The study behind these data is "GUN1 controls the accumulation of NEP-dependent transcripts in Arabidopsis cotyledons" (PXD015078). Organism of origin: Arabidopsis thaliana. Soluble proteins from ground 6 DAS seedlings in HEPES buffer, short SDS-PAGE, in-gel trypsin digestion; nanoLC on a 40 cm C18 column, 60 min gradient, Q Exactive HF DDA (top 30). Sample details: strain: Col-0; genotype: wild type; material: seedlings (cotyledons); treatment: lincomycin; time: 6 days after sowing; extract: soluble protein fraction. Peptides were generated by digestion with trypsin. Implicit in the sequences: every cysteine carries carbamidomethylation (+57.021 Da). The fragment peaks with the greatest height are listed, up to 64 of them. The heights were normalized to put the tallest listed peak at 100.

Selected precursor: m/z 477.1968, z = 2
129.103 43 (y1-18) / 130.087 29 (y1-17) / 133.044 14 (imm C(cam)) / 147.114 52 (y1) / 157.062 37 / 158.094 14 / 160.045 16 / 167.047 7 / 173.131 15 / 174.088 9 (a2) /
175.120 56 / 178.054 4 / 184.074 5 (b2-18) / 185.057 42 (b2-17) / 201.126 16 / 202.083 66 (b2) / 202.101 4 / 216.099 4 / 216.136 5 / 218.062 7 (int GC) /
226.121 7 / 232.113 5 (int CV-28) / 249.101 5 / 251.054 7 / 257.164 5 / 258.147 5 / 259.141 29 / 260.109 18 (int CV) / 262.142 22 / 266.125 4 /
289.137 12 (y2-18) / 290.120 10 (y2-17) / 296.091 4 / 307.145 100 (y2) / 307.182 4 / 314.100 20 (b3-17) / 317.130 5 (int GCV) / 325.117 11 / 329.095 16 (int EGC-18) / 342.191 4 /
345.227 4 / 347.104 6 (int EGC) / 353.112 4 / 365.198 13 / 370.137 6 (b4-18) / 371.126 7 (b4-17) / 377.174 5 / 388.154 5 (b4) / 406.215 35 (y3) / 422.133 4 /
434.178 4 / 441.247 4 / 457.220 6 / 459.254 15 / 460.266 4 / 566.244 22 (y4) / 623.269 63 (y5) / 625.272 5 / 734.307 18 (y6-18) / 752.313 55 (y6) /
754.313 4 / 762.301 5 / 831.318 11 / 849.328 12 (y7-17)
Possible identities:
#1 SNEGCVCK: firm, 99%
PTMs: only the fixed ones; Elemental formula: C35H60N12O15S2; Matched intensity: 65%; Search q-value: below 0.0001; Stretches of unproven order: S1-N2